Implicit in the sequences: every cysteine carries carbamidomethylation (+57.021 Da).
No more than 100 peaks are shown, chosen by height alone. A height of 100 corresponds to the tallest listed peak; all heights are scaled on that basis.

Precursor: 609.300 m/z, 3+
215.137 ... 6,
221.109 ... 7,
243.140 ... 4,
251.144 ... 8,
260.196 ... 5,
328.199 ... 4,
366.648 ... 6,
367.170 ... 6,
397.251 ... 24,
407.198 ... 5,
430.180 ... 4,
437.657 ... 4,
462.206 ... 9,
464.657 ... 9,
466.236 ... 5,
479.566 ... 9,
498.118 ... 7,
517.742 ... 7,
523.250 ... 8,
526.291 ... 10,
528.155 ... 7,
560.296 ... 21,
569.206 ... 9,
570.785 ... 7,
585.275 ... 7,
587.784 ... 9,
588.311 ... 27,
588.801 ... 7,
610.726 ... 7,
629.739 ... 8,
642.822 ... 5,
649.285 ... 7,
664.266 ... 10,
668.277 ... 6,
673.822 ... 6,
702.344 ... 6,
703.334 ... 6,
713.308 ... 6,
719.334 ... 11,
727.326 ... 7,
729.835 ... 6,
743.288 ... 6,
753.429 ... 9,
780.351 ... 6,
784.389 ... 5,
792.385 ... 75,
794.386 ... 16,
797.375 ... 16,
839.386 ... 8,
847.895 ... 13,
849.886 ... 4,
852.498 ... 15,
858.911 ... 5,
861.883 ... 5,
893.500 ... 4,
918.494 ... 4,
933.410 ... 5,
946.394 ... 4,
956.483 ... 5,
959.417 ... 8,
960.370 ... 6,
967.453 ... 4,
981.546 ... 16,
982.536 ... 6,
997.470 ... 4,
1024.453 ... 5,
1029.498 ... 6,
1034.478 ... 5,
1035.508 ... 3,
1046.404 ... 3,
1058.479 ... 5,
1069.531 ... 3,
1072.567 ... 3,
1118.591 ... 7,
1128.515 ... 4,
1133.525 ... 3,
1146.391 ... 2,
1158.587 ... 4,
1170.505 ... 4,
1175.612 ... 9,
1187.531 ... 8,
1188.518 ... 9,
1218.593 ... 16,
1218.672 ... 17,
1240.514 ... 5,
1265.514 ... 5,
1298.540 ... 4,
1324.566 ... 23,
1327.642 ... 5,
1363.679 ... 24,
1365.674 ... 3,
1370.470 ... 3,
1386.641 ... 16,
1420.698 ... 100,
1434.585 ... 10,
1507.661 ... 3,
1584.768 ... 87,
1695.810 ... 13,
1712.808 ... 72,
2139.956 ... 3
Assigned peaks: 1420.698 (y13); 792.385 (y14++); 1712.808 (y15); 588.311 (y10++); 1363.679 (y12); 397.251 (y3); 981.546 (y8); 852.498 (y7); 847.895 (y15-H2O++); 526.291 (y4); 753.429 (y6); 1175.612 (y10); 1118.591 (y9); 673.822 (y12-NH3++); 702.344 (y13-NH3++); 215.137 (a2); 260.196 (y2); 1158.587 (y10-NH3)
Best candidate: LEYGGMGHEVQVEHIK
Conf.: very high
Alternatives: none in contention
Modifications: none
Formula: C80H124N22O25S
Calculated monoisotopic mass: 1824.8829 Da
Explained intensity: 40%
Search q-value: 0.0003
Organism: Mus musculus
Stretches of unproven order: G5-M6, Q11-V12, I15-K16

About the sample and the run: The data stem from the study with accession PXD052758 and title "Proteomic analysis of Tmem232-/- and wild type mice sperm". Organism: Mus musculus. Protease: trypsin. Analysis was carried out on timsTOF Pro. Fragments with a clear isotope pattern were recalculated as singly charged ions.